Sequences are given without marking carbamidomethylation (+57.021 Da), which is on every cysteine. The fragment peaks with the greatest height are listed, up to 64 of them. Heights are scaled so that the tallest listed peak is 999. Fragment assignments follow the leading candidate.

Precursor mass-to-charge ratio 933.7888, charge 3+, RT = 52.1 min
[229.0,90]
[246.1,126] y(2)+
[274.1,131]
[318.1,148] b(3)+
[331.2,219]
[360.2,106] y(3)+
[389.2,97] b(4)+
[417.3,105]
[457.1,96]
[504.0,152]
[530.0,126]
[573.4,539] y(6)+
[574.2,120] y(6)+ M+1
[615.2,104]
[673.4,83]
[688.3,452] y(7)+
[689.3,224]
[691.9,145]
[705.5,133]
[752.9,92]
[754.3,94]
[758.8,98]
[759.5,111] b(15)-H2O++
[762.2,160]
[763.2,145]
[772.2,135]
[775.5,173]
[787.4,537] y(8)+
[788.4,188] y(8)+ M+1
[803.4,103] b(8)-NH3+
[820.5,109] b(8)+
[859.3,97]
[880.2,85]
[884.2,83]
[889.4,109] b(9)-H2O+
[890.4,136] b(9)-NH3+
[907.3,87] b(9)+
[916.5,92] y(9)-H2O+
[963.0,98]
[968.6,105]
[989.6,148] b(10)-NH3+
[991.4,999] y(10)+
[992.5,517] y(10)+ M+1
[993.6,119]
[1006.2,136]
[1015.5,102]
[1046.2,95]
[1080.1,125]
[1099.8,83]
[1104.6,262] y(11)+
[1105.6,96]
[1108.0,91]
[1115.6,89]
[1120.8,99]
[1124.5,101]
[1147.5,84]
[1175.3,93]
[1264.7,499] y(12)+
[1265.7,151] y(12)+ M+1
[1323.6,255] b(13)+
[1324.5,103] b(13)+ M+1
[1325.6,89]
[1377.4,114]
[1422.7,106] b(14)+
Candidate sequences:
1. IFGANSMVSVSDDVICLGFVDGGVNAR, probability 99%
Molecular formula: C120H191N33O40S2 | Theoretical neutral mass: 2798.3368 Da | Mass error: +2.8 ppm

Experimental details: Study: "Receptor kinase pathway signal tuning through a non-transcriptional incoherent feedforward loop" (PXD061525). The sample material stems from Arabidopsis thaliana. Experimental condition: treatment: CLE45 peptide; material: roots; dose: 20 nM; time: 3 h treatment; extract: anti-GFP immunoprecipitate, gel lane 15-250 kDa. Digestion of the proteins employed trypsin. Acquisition was done on Orbitrap Fusion. Expect fragment mass errors of up to 0.5 m/z.